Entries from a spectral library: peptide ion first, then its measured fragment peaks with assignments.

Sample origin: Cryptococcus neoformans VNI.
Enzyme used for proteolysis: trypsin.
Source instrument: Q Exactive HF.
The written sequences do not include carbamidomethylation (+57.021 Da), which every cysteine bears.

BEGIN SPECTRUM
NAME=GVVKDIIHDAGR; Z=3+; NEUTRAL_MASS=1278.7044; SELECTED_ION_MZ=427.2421
70.066:0.11
72.081:0.66 = immonium V
84.081:0.15 = immonium K-NH3
86.097:0.65 = immonium L/I
102.055:0.05
110.072:0.38 = immonium H
120.081:0.33
129.102:1.00 = a2
130.086:0.12
136.076:0.05
147.113:0.32
157.097:0.23 = b2
176.107:0.06
199.071:0.04
212.990:0.10
213.003:0.16
213.011:0.05
221.128:0.11
228.170:0.07 = a3
246.181:0.07
249.123:0.06
278.135:0.18 = y5++
303.177:0.18 = y3
312.155:0.05
343.198:0.04 = int. VKD
375.212:0.05 = y10+++
385.208:0.05
418.204:0.33 = y4
448.733:0.08 = y8++
470.296:0.04 = int. KDII
496.359:0.06
512.780:0.12 = y9++
555.263:0.21 = y5
562.313:0.14 = y10++
603.344:0.13
609.444:0.17
612.370:0.11 = b6
668.347:0.04 = y6
708.511:0.14
725.456:0.05 = b7
END SPECTRUM
Match confidence: secure

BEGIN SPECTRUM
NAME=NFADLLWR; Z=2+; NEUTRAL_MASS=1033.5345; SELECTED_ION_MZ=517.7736
60.045:0.04
70.066:0.21
72.081:0.58
84.045:0.07
86.097:1.00 = immonium L/I
87.056:0.10 = a1
88.040:0.13 = immonium D
101.071:0.06
102.055:0.07
104.053:0.10
110.072:0.04
120.081:0.27 = immonium F
129.102:0.06
136.076:0.04
147.113:0.05
150.058:0.11
157.097:0.05
175.119:0.06 = y1
201.123:0.11 = int. DL-CO
217.097:0.05
221.128:0.06
228.134:0.07
229.118:0.07 = int. DL
234.123:0.40 = a2
247.075:0.05
262.119:0.12 = b2
264.100:0.09
333.155:0.05 = b3
355.161:0.04
361.243:0.04
474.282:0.04 = y3
498.309:0.04
527.188:0.06
587.367:0.08 = y4
626.332:0.05
657.299:0.04
702.394:0.08 = y5
712.758:0.05
749.424:0.06
773.429:0.13 = y6
END SPECTRUM
Match confidence: secure

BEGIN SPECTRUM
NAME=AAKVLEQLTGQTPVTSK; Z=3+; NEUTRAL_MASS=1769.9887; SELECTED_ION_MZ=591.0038
70.066:0.06 = immonium P
72.081:0.30 = immonium V
74.061:0.24 = y1++
84.045:0.06 = immonium E-H2O
86.097:1.00 = immonium L/I
101.071:0.13 = immonium Q
115.087:0.06 = a2
120.081:0.06
129.102:0.28 = y1-H2O
136.076:0.32
143.081:0.11 = b2
159.076:0.06 = int. TG
175.119:0.07
214.114:0.37
215.139:0.06 = int. LT
216.098:0.20
232.140:0.08
234.144:0.08 = y2
242.150:0.06 = int. QL
249.123:0.10
265.118:0.19
293.113:0.28
330.140:0.13
335.192:0.09 = y3
370.244:0.07 = b4
374.134:0.11
404.225:0.17
422.155:0.16
445.207:0.06
477.210:0.09
477.785:0.06 = b9++
517.308:0.13
518.257:0.06
531.313:0.29 = y5
632.362:0.10 = y6
646.356:0.11
692.302:0.19
706.351:0.24
740.432:0.10 = b7
817.443:0.11 = y8
END SPECTRUM
Match confidence: secure